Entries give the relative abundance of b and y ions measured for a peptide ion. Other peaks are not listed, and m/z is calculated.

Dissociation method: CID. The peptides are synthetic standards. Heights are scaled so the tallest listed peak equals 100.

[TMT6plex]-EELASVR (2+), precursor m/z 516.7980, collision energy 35
175.12	65	y_1
273.17	5	y_5^2+
274.19	9	y_2
359.21	19	b_1
361.22	12	y_3
432.26	10	y_4
488.26	52	b_2
545.34	46	y_5
601.34	34	b_3
672.38	61	b_4
674.38	31	y_6
759.41	100	b_5
858.48	51	b_6

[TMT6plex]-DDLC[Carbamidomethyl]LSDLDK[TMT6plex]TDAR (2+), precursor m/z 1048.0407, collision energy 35
345.20	11	b_1
361.18	2	y_3
460.22	27	b_2
524.30	5	y_7^2+
573.31	13	b_3
625.33	2	y_9^2+
681.87	4	y_10^2+
733.34	22	b_4
761.89	22	y_11^2+
817.43	5	b_10^2+
818.43	56	y_12^2+
819.49	100	y_5
846.42	25	b_5
867.95	9	b_11^2+
875.95	55	y_13^2+
925.47	22	b_12^2+
933.45	25	b_6
934.52	18	y_6
960.98	20	b_13^2+
1161.57	11	b_8
1162.63	11	y_8
1249.66	18	y_9
1276.59	67	b_9
1362.74	7	y_10
1522.77	5	y_11
1635.86	15	y_12
1734.90	4	b_11
1750.88	9	y_13
1849.93	33	b_12
1920.96	9	b_13

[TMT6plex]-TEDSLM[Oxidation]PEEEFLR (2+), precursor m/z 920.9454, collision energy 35
564.31	17	y_4
575.29	100	b_3
693.36	33	y_5
775.40	17	b_5
1266.60	50	y_10

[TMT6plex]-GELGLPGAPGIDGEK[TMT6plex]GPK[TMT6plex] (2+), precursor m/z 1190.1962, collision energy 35
376.28	4	y_1
416.23	8	b_2
473.33	4	y_2
529.32	8	b_3
530.35	6	y_3
586.34	38	b_4
699.42	58	b_5
728.43	5	y_10^2+
763.95	3	y_11^2+
796.48	2	b_6
840.99	32	y_13^2+
853.50	13	b_7
887.61	14	y_4
897.53	5	y_14^2+
924.54	46	b_8
926.04	16	y_15^2+
954.04	6	b_16^2+
982.58	5	y_16^2+
1002.56	5	b_17^2+
1016.65	5	y_5
1047.10	6	y_17^2+
1073.67	95	y_6
1078.61	3	b_10
1301.78	2	y_8
1306.72	68	b_12
1358.80	2	y_9
1363.74	1	b_13
1455.86	72	y_10
1492.78	9	b_14
1526.89	6	y_11
1583.92	6	y_12
1680.97	100	y_13
1794.05	11	y_14
1850.04	4	b_15
1851.07	12	y_15
1907.06	4	b_16
1964.16	5	y_16